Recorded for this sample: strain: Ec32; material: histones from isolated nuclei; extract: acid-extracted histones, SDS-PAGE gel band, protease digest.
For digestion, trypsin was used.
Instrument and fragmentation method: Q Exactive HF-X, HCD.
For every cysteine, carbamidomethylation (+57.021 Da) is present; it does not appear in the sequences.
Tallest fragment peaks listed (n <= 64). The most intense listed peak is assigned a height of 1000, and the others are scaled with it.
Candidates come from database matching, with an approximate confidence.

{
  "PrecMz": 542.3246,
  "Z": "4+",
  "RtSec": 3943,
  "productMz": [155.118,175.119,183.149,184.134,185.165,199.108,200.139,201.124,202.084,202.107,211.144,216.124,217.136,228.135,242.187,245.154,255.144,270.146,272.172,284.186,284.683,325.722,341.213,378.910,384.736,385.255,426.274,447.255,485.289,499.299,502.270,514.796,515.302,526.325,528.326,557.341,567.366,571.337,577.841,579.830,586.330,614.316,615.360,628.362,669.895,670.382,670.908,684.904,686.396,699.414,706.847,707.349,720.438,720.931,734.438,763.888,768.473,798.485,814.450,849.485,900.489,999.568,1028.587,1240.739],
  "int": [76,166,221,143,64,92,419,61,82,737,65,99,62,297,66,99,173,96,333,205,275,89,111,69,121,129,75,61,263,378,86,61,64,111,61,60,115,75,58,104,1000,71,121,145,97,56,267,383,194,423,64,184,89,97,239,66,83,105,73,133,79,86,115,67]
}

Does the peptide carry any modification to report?
No, none to report.

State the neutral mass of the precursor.
The value is 2165.269 Da, the product of (m/z − 1.00728) and 4.

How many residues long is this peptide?
Peptide length = 19 residues.

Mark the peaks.
mz,ion
175.119,y1 +R
272.172,y2 +P
385.255,y3 +I
499.299,y4 +N
586.330,y5 +S
699.414,y6 +I
798.485,y7 +V
720.931,y12 2+
849.485,y15 2+ +GTV
228.135,b2 +NI
341.213,b3 +L
579.830,b10 2+
628.362,b11 2+ +P
684.904,b12 2+ +I
734.438,b13 2+ +V
255.144,y2-NH3
200.139,a2
183.149,internal-PI-CO
201.124,internal-TV
202.084,internal-SN
211.144,internal-PI
242.187,internal-LK

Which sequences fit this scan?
{"NILKGTVFREPIVISNIPR": "very high"}